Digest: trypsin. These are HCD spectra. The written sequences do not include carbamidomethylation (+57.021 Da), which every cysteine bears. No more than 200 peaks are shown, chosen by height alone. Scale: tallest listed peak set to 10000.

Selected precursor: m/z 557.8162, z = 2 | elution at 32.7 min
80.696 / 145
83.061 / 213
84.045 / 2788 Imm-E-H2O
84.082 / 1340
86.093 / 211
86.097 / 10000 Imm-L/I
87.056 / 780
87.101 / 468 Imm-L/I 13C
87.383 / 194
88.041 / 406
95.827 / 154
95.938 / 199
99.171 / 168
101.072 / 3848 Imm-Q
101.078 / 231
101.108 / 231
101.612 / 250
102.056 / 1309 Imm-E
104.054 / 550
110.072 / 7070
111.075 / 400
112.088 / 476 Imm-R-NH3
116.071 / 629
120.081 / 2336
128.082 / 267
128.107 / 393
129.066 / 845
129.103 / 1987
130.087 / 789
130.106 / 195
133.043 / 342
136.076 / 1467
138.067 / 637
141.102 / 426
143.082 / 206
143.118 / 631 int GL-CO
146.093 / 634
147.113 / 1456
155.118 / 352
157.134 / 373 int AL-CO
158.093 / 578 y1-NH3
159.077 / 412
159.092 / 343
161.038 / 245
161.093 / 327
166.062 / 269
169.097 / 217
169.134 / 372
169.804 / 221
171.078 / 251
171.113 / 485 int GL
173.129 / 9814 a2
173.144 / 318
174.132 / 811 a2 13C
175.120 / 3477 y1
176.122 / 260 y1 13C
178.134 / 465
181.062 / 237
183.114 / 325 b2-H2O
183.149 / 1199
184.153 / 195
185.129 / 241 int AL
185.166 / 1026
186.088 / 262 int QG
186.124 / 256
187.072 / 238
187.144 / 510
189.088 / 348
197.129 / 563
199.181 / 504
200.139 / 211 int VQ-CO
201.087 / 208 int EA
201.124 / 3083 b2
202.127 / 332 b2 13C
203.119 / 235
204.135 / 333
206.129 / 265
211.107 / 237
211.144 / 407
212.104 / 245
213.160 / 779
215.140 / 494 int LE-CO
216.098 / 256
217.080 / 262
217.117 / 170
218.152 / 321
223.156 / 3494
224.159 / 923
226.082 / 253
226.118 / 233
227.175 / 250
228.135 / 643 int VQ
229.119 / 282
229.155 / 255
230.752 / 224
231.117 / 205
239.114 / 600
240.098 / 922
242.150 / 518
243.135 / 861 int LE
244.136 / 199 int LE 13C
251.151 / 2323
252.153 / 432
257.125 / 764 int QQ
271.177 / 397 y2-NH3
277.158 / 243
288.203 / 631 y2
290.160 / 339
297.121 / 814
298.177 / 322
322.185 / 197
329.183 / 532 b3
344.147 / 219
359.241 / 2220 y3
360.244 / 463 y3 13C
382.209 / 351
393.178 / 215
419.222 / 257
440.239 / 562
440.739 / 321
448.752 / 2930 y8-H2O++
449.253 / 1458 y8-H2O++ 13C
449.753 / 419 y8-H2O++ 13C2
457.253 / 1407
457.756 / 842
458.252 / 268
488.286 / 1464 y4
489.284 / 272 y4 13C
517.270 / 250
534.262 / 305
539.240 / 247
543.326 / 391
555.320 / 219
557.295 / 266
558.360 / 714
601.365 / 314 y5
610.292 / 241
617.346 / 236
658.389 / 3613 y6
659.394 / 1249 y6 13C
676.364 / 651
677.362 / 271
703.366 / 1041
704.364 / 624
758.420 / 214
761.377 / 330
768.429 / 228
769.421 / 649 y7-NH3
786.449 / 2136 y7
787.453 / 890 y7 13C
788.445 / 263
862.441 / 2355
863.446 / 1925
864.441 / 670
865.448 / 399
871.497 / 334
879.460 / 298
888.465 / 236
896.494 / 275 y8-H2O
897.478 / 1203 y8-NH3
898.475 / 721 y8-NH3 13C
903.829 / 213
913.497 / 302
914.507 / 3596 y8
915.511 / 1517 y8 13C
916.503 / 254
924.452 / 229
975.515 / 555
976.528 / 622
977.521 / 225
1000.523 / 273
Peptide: TVQQGLEALR (confidence 0.99)
Mods: none
Theoretical neutral mass: 1113.6142 Da
Error: +3.2 ppm
Matched intensity: 50%
Cleavages seen: 8 of 9
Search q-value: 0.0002
Measured neutral mass: 1113.618 Da
Order not fixed by the main ion series: T1-V2